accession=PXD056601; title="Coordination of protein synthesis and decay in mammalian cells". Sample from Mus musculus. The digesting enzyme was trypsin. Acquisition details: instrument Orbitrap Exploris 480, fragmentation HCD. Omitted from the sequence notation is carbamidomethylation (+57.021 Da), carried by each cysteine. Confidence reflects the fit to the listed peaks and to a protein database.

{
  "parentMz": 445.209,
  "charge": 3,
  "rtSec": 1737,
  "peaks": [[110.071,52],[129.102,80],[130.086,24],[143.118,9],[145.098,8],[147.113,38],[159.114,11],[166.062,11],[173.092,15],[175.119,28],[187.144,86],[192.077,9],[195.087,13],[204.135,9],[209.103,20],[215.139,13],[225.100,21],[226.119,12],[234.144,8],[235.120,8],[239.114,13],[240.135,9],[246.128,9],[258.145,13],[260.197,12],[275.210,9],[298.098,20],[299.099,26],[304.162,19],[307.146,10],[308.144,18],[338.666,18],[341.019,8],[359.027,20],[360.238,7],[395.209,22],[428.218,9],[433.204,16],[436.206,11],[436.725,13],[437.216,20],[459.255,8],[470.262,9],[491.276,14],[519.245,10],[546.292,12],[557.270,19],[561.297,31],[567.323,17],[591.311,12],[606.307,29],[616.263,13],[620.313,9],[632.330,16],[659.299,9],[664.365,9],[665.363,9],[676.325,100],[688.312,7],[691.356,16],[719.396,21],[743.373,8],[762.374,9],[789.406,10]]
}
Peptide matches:
1) AHTDEPHSPQSK - 90%
Modifications: none; Monoisotopic mass: 1332.6058 Da; Explained intensity: 22%; Backbone bonds with an ion: 5 of 11; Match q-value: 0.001; Protein match: Zinc phosphodiesterase ELAC protein 2 (Elac2, Q80Y81); Residues: 808-819; Species: Mus musculus; Neutral mass: 1332.605 Da
Peak annotations: H immonium 110.07, y(1)-H2O 129.10, y(1)-NH3 130.09, y(1) 147.11, y(3)-NH3++ 173.09, b(2) 209.10, y(2) 234.14, y(4) 459.26, y(5) 546.29